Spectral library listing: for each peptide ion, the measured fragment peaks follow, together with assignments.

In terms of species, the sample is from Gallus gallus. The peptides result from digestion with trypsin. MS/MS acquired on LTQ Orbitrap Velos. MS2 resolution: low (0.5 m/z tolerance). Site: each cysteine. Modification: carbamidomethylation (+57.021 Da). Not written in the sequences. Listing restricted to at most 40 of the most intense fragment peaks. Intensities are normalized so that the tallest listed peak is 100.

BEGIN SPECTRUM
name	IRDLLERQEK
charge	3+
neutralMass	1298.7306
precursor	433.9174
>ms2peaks
130.15,4.7 253.29,5.3 280.63,7.9[y4^2] 292.11,4.5 362.02,7.1 363.06,10.2
385.22,27.1[b3] 386.26,11.4 395.82,8.9 397.14,4.1 398.10,5.2 401.88,4.8[y6^2]
403.96,9.0[y3] 407.36,7.3 449.04,9.5[b7^2] 458.34,23.6[y7^2] 459.04,8.4 492.34,4.0
498.38,23.7[b4] 499.32,5.4[b4 M+1] 507.30,4.2 513.04,17.9[b8^2] 515.29,3.9 516.01,9.4[y8^2]
521.71,6.2 543.16,6.3 550.49,5.7 554.79,4.1 560.26,5.8[y4] 563.84,44.5
568.69,10.5[b9-H2O^2 or b9-NH3^2] 577.81,100.0[b9^2] 586.43,63.7 587.18,17.2 611.46,5.2[b5] 653.57,4.0
671.37,4.7[y5-H2O] 672.34,5.3 689.61,6.4 740.50,4.8[b6]
END SPECTRUM
Match confidence: 0.99

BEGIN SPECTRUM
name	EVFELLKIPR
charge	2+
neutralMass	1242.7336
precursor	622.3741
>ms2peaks
272.13,49.5[y2] 277.08,40.7 307.79,21.1 358.16,16.8[b3-H2O] 370.28,11.3[y6^2] 385.28,80.6[y3]
386.21,11.6[y3 M+1] 390.21,26.5 435.01,13.4[y7^2] 487.25,34.9[b4-H2O] 505.26,11.3[b4] 508.45,100.0[y8^2]
509.07,14.0 513.39,99.2[y4] 514.34,21.1[y4 M+1] 558.11,26.9[y9^2] 569.31,10.3 573.38,10.9
626.54,73.9[y5] 627.49,24.0[y5 M+1] 639.98,37.0 666.56,31.4 691.35,30.2 694.74,14.8
695.40,69.8 700.34,13.2 708.44,10.6 713.14,70.8 716.25,31.9 731.68,18.1
739.61,63.0[y6] 740.59,19.0[y6 M+1] 743.29,25.3 754.14,14.6 768.11,19.1 868.64,27.7[y7]
954.70,13.5[b8-H2O] 972.65,19.2[b8] 1015.70,27.2[y8] 1016.91,16.8
END SPECTRUM
Match confidence: 0.99

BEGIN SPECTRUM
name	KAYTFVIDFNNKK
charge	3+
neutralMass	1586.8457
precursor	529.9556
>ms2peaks
288.33,13.9 325.59,24.4 343.93,9.4 383.32,8.8[y6^2] 389.26,13.8[y3] 431.21,9.8
439.95,44.9[y7^2] 479.39,9.7 480.13,9.8 486.27,23.4[y4-NH3] 488.23,28.1 489.42,11.0
493.25,11.1 494.36,56.5 496.82,12.3 498.34,12.1 499.23,18.1 502.34,10.7
503.41,32.5[y4] 504.61,10.2 559.58,18.8 594.23,13.2 611.37,16.1[b5] 613.51,14.0[y10^2]
633.50,12.0 650.37,28.4[y5] 651.42,13.2[y5 M+1] 680.89,10.6 687.38,15.0 693.41,23.5
694.94,47.0[y11^2] 695.76,30.6 710.48,33.8[b6] 711.45,13.6[b6 M+1] 721.76,12.4 730.51,100.0[y12^2]
731.22,71.3 765.47,54.8[y6] 766.47,23.1[y6 M+1] 878.50,18.3[y7]
END SPECTRUM
Match confidence: 0.99